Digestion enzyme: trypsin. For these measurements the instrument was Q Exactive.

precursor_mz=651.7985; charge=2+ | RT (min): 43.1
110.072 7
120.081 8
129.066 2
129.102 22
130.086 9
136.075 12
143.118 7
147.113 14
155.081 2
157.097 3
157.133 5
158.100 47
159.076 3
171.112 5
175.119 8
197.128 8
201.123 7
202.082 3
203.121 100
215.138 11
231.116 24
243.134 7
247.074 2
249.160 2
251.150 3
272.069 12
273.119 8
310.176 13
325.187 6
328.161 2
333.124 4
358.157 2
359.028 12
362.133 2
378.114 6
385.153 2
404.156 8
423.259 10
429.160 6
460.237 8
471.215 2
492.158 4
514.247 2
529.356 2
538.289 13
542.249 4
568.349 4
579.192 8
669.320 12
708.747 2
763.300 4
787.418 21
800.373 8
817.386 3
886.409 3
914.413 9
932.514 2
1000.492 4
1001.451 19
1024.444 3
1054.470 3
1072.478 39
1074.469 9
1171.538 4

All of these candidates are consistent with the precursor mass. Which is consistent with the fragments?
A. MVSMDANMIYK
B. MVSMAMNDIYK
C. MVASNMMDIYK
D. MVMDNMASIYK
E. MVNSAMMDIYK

MVASNMMDIYK, listed as C. Matches (b and y ions) = 6 for A, 7 for B, 11 for C, 7 for D and 9 for E.

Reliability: secure, 99%
Matched peaks: 147.113 y1 +K, 310.176 y2 +Y, 423.259 y3 +I, 538.289 y4 +D, 669.320 y5 +M, 800.373 y6 +M, 914.413 y7 +N, 1001.451 y8 +S, 1072.478 y9 +A, 1171.538 y10 +V, 231.116 b2 +MV, 129.102 y1-H2O, 130.086 y1-NH3, 1054.470 y9-H2O, 203.121 a2, 143.118 VA-CO internal, 159.076 AS internal, 171.112 VA internal, 202.082 SN internal, 247.074 MD internal, 273.119 ASN internal, 333.124 SNM internal, 378.114 MMD internal, 492.158 NMMD internal, 136.075 immonium Y